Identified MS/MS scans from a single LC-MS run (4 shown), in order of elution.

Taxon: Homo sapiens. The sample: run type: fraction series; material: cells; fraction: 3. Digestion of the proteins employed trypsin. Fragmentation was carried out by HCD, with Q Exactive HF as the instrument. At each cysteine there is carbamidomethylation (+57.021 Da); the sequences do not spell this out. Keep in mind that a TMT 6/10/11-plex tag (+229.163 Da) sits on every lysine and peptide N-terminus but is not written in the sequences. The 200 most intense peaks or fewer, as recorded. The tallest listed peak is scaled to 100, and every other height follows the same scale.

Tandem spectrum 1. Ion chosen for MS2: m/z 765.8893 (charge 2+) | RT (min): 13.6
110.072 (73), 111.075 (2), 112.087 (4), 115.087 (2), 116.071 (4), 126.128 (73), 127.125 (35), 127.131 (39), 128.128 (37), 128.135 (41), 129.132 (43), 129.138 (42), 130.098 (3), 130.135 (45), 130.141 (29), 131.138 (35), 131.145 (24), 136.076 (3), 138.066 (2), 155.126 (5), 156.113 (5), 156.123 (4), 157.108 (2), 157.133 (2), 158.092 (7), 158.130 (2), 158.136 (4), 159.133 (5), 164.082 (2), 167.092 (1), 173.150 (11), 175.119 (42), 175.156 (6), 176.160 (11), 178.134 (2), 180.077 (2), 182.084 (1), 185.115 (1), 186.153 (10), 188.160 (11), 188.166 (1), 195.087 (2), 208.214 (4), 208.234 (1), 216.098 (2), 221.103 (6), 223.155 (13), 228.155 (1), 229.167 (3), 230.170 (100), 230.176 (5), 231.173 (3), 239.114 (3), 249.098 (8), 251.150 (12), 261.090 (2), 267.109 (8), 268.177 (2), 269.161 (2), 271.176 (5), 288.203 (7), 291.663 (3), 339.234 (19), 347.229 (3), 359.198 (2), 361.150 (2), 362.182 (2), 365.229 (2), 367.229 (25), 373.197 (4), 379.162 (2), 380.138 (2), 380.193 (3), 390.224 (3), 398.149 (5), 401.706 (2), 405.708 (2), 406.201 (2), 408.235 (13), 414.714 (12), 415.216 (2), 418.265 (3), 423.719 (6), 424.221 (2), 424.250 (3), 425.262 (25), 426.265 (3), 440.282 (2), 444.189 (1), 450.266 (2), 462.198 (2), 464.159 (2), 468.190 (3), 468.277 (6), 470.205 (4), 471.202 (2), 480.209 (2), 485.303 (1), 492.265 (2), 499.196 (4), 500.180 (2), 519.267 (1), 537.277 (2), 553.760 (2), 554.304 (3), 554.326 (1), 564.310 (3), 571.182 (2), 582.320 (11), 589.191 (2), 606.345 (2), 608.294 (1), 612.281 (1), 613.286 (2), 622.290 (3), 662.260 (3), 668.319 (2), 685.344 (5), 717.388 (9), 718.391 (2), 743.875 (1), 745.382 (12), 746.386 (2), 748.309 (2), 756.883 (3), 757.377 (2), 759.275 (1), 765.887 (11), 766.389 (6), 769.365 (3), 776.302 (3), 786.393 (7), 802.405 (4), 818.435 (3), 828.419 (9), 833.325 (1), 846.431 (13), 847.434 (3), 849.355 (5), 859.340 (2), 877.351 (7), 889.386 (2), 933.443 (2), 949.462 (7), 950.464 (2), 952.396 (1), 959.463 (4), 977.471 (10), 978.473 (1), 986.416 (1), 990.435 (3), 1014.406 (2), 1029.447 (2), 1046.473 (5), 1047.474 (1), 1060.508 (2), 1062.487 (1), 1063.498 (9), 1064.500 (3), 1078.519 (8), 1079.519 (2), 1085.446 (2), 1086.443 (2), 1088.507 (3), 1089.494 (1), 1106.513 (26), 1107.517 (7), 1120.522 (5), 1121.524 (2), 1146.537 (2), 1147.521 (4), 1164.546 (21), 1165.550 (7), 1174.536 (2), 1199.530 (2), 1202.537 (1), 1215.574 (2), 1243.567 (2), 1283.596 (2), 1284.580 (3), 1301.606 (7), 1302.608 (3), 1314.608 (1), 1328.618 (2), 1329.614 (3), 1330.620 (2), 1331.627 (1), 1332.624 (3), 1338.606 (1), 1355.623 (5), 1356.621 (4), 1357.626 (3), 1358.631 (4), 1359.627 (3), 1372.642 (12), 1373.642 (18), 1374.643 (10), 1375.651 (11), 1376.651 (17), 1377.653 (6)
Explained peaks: 230.17 intact tag, 110.07 immonium H, 126.13 reporter ion, 130.14 reporter ion, 129.13 reporter ion, 175.12 y1, 129.14 reporter ion, 128.14 reporter ion, 127.13 reporter ion, 128.13 reporter ion, 131.14 reporter ion, 127.13 reporter ion, 130.14 reporter ion, 1106.51 b7, 425.26 y3, 367.23 b1, 131.15 reporter ion, 1164.55 y9, 339.23 a1, 408.24 y3-17, 223.16 internal-HI-28, 846.43 b5, 251.15 internal-HI, 414.71 b5-18^2, 745.38 b4, 582.32 b3, 765.89 precursor^2, 977.47 b6, 828.42 b5-18, 1063.50 y8, 717.39 a4, 267.11 internal-EH, 249.10 internal-EH-18, 1078.52 a7, 288.20 y2, 1165.55 y9 M+1, 1107.52 b7 M+1, 949.46 y7, 158.09 y1-17, 786.39 y6, 766.39 precursor^2 M+1, 423.72 b5^2, 468.28 b2, 271.18 y2-17, 1046.47 y8-17, 398.15 internal-MEH, 685.34 y5, 499.20 internal-TMEH, 959.46 b6-18, 112.09 immonium R-17, 1147.52 y9-17, 1088.51 b7-18, 554.30 y4, 231.17 intact tag M+1, 622.29 b8^2, 239.11 internal-EH-28, 756.88 precursor-18^2, 818.44 a5, 380.19 internal-EHI, 847.43 b5 M+1, 1064.50 y8 M+1, 769.37 y6-17, 426.27 y3 M+1, 136.08 immonium Y, 564.31 b3-18, 361.15 internal-TNY-18, 415.22 b5-18^2 M+1, 216.10 internal-TN, 746.39 b4 M+1, 1079.52 a7 M+1, 440.28 a2, 553.76 b7^2, 261.09 internal-ME, 1146.54 y9-18, 668.32 y5-17, 380.14 internal-MEH-18, 537.28 y4-17, 1215.57 a8, 613.29 b8-18^2, 1243.57 b8, 950.46 y7 M+1, 379.16 internal-TNY, 362.18 internal-EHI-18, 157.11 y1-18, 480.21 internal-TNYT, 111.08 immonium H M+1, 450.27 b2-18, 718.39 a4 M+1, 424.22 b5^2 M+1, 1089.49 b7-17, 978.47 b6 M+1, 554.33 a3, 1047.47 y8-17 M+1
Call: HTNYTMEHIR
Confidence in the match: near certain

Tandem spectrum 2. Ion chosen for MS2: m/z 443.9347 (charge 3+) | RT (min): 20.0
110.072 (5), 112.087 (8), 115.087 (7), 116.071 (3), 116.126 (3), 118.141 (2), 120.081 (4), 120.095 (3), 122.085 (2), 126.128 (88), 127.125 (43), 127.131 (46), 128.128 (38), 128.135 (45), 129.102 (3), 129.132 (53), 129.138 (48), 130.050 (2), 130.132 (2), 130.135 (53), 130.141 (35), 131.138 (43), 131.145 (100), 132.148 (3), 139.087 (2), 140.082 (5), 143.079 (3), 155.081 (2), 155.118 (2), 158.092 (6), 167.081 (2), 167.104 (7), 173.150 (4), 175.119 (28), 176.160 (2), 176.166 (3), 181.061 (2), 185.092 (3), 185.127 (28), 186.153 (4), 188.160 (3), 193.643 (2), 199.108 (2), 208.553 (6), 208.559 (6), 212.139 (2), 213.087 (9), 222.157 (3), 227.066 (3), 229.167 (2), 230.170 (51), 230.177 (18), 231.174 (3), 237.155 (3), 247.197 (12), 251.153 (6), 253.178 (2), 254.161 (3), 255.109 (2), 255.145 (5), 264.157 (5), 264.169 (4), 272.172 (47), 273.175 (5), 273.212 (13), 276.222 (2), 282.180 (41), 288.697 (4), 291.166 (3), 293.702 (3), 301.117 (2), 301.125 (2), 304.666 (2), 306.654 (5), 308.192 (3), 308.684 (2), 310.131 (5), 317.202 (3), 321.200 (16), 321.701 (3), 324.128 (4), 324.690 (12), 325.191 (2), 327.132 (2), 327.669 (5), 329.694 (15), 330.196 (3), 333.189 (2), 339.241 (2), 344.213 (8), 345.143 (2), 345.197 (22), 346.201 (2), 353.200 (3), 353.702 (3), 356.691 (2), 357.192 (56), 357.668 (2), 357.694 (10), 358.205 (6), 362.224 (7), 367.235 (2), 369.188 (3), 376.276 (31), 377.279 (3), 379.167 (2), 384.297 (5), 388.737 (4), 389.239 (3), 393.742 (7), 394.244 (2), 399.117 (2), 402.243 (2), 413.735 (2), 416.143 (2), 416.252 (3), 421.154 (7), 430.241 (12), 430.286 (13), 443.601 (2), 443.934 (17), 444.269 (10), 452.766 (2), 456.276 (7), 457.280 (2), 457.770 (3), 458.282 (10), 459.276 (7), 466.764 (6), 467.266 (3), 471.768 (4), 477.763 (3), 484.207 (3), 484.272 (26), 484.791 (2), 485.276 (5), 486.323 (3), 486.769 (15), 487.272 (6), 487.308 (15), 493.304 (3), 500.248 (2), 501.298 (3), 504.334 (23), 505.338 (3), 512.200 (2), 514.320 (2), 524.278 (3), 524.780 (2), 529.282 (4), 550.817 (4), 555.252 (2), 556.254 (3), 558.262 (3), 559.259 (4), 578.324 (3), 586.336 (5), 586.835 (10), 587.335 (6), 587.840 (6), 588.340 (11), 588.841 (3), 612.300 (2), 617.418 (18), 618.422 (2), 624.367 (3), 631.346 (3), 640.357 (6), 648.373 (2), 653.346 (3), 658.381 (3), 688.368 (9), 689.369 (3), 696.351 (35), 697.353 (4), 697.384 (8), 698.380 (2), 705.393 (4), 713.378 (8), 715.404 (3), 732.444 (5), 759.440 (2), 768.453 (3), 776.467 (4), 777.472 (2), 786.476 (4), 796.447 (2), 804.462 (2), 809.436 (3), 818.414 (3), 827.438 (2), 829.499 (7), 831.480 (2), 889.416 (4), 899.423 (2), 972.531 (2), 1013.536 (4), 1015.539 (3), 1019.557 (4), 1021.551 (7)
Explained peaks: 131.15 reporter ion, 126.13 reporter ion, 357.19 b4^2, 129.13 reporter ion, 130.14 reporter ion, 230.17 intact tag, 129.14 reporter ion, 127.13 reporter ion, 128.14 reporter ion, 127.13 reporter ion, 131.14 reporter ion, 128.13 reporter ion, 696.35 b4-17, 130.14 reporter ion, 376.28 y1, 484.27 b2-17, 504.33 y2, 345.20 b1, 617.42 y3, 443.93 precursor^3, 487.31 y2-17, 357.69 b4^2 M+1, 444.27 precursor^3 M+1, 713.38 b4, 112.09 immonium R-17, 829.50 y5, 251.15 b2^2, 732.44 y4, 485.28 b2-17 M+1, 697.35 b4-17 M+1, 809.44 b5-17, 231.17 intact tag M+1, 486.32 y2-18, 317.20 a1, 493.30 y6^2, 505.34 y2 M+1, 369.19 internal-RPD, 477.76 b6^2, 377.28 y1 M+1, 501.30 b2, 291.17 b3-17^2, 132.15 reporter ion M+1, 618.42 y3 M+1, 346.20 b1 M+1, 130.13 reporter ion, 413.74 b5^2, 484.79 y6-17^2
Call: DRPDIQK
Confidence in the match: near certain

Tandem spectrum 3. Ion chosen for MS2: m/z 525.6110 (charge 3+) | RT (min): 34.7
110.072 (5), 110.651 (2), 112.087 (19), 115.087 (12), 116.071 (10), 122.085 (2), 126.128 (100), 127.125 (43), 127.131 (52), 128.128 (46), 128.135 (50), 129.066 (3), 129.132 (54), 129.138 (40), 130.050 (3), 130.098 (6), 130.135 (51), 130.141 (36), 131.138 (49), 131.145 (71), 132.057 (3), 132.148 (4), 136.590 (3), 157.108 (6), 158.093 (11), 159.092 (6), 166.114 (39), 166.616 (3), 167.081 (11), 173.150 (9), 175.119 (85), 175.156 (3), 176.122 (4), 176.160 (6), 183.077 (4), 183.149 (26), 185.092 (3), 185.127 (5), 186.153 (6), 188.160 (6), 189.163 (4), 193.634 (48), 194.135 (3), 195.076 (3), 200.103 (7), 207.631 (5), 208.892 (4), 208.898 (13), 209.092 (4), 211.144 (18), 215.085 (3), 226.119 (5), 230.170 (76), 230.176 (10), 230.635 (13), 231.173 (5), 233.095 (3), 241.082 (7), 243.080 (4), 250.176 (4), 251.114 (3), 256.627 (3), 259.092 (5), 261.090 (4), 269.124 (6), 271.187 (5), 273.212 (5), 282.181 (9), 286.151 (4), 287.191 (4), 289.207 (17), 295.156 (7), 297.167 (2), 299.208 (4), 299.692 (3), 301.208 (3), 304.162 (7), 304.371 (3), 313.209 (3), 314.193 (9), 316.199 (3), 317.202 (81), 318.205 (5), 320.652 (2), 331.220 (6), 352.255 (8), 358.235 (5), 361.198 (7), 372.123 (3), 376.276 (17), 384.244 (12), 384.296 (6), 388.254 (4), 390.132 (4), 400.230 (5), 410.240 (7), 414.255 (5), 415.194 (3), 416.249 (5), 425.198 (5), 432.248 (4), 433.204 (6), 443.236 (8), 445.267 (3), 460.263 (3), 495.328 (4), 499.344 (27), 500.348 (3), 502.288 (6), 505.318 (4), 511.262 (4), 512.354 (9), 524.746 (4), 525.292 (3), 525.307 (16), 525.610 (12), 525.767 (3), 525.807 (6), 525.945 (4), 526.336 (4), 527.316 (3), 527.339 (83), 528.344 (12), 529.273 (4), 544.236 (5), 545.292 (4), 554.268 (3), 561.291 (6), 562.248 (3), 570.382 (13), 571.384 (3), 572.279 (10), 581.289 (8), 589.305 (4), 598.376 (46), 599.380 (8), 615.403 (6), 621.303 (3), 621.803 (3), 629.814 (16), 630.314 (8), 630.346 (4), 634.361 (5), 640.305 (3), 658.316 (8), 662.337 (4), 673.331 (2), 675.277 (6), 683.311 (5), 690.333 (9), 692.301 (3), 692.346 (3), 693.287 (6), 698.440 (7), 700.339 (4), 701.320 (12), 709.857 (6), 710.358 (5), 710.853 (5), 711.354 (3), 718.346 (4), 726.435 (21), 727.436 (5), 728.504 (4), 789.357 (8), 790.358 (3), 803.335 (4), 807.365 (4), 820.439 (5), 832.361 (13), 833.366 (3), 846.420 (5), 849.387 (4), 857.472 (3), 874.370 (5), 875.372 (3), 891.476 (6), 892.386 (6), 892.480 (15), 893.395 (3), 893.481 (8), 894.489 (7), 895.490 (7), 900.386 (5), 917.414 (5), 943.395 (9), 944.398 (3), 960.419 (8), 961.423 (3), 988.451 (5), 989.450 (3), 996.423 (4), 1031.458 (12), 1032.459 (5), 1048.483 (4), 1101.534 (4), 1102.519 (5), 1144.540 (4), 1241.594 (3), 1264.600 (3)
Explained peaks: 126.13 reporter ion, 175.12 y1, 527.34 b3, 317.20 b1, 230.17 intact tag, 131.15 reporter ion, 129.13 reporter ion, 127.13 reporter ion, 130.14 reporter ion, 128.14 reporter ion, 131.14 reporter ion, 598.38 b4, 128.13 reporter ion, 127.13 reporter ion, 129.14 reporter ion, 166.11 y2^2, 130.14 reporter ion, 499.34 a3, 183.15 internal-PL-28, 726.44 b5, 112.09 immonium R-17, 211.14 internal-PL, 289.21 a1, 629.81 y10^2, 832.36 y6-17, 570.38 a4, 230.64 y3^2, 701.32 y5-17, 528.34 b3 M+1, 1031.46 y8-17, 525.61 precursor^3, 158.09 y1-17, 572.28 y4-17, 314.19 y2-17, 282.18 internal-PLA, 443.24 y3-17, 581.29 y9^2, 630.31 y10^2 M+1, 599.38 b4 M+1, 960.42 y7-17, 410.24 internal-PLAQ, 241.08 internal-EE-18, 295.16 y4^2, 698.44 a5, 200.10 internal-AQ, 157.11 y1-18, 331.22 y2, 231.17 intact tag M+1, 544.24 internal-EEER, 1032.46 y8-17 M+1, 185.13 internal-LA, 727.44 b5 M+1, 259.09 internal-EE, 414.26 b2, 318.21 b1 M+1, 425.20 y6^2, 243.08 internal-ME-18, 286.15 y4-18^2, 261.09 internal-ME, 589.31 y4, 132.15 reporter ion M+1, 718.35 y5, 525.95 precursor^3 M+1, 176.12 y1 M+1, 849.39 y6, 1144.54 y9-17, 700.34 y5-18, 390.13 internal-MEE, 1048.48 y8, 372.12 internal-MEE-18, 500.35 a3 M+1, 621.30 y10-17^2, 460.26 y3, 833.37 y6-17 M+1, 621.80 y10-17^2 M+1, 415.19 internal-EER, 961.42 y7-17 M+1, 313.21 y2-18, 233.10 internal-ME-28, 166.62 y2^2 M+1, 571.38 a4 M+1, 692.35 b10-17^2, 857.47 b6, 1241.59 y10-17
Call: SPLAQMEEERR
Confidence in the match: near certain

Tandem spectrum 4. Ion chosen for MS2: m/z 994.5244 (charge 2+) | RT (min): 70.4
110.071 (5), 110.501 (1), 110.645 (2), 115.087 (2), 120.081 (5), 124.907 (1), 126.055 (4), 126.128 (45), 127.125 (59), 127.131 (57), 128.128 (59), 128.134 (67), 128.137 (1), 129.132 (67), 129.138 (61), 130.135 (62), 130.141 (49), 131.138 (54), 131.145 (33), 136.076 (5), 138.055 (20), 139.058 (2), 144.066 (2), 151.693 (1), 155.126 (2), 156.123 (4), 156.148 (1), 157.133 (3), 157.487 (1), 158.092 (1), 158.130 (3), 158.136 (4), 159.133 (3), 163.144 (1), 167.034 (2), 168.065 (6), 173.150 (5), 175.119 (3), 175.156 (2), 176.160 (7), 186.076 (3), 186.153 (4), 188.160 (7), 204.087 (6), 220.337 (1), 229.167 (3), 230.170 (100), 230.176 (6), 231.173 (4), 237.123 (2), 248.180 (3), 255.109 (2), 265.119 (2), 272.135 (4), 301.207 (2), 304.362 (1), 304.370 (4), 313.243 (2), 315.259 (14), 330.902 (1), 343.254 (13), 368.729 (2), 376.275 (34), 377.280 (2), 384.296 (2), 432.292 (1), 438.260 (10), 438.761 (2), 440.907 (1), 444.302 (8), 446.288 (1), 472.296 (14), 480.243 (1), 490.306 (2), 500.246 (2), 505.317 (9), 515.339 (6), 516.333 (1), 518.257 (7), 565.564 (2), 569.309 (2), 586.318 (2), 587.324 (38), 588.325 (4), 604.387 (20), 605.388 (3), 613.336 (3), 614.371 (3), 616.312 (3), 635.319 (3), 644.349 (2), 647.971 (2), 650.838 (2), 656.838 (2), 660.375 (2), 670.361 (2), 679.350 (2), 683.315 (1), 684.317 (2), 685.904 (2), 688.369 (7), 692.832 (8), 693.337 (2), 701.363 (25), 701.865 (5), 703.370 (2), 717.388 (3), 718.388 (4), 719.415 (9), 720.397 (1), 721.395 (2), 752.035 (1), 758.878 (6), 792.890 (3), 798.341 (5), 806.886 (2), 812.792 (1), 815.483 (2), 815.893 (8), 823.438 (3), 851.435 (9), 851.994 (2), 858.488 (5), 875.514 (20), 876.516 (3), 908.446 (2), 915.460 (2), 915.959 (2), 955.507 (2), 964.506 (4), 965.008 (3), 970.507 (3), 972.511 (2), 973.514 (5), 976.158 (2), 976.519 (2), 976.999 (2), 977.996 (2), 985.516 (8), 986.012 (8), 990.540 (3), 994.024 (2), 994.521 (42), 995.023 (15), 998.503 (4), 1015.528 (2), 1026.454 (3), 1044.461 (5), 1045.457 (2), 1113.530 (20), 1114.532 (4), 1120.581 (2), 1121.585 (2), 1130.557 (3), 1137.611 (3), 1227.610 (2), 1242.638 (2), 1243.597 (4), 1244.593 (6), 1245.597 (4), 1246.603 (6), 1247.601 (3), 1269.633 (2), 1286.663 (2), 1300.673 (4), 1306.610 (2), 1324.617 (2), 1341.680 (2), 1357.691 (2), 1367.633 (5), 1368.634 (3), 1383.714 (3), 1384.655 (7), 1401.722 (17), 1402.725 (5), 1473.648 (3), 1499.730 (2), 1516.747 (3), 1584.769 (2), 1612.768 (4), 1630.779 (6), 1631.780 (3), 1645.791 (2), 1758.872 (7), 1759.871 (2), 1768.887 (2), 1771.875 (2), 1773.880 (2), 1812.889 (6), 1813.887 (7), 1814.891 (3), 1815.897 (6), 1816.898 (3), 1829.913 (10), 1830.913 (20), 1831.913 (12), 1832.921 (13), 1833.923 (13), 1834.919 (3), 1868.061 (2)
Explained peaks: 230.17 intact tag, 129.13 reporter ion, 128.13 reporter ion, 130.14 reporter ion, 129.14 reporter ion, 127.13 reporter ion, 128.13 reporter ion, 127.13 reporter ion, 131.14 reporter ion, 130.14 reporter ion, 126.13 reporter ion, 994.52 precursor^2, 587.32 b3, 376.28 y1, 131.15 reporter ion, 701.36 y9^2, 1113.53 b7, 875.51 y5, 604.39 y3, 1401.72 y9, 995.02 precursor^2 M+1, 315.26 a1, 472.30 b2, 343.25 b1, 851.44 b5, 719.42 y4, 505.32 y2, 692.83 b9^2, 986.01 precursor-18^2 M+1, 985.52 precursor-18^2, 444.30 a2, 688.37 b4, 1384.66 b9, 758.88 y10^2, 858.49 y5-17, 973.51 y6-17, 701.87 y9^2 M+1, 1367.63 b9-17, 1402.73 y9 M+1, 120.08 immonium F, 136.08 immonium Y, 1612.77 b11, 998.50 b6, 1114.53 b7 M+1, 588.33 b3 M+1, 272.14 internal-DR, 231.17 intact tag M+1, 1300.67 y8, 1368.63 b9-17 M+1, 1137.61 y7, 990.54 y6, 823.44 a5, 1383.71 y9-18, 635.32 b8^2, 970.51 a6, 1516.75 y10, 876.52 y5 M+1, 605.39 y3 M+1, 1645.79 y11, 1120.58 y7-17, 670.36 b4-18, 660.38 a4, 569.31 y7^2, 500.25 internal-RDVE, 806.89 b11^2, 1499.73 y10-17, 684.32 b9-17^2, 1269.63 b8, 237.12 internal-TY-28, 1584.77 a11, 265.12 internal-TY, 1121.59 y7-17 M+1, 650.84 y8^2, 693.34 b9^2 M+1, 377.28 y1 M+1, 128.14 reporter ion
Call: LEDTYFDRDVEK
Confidence in the match: near certain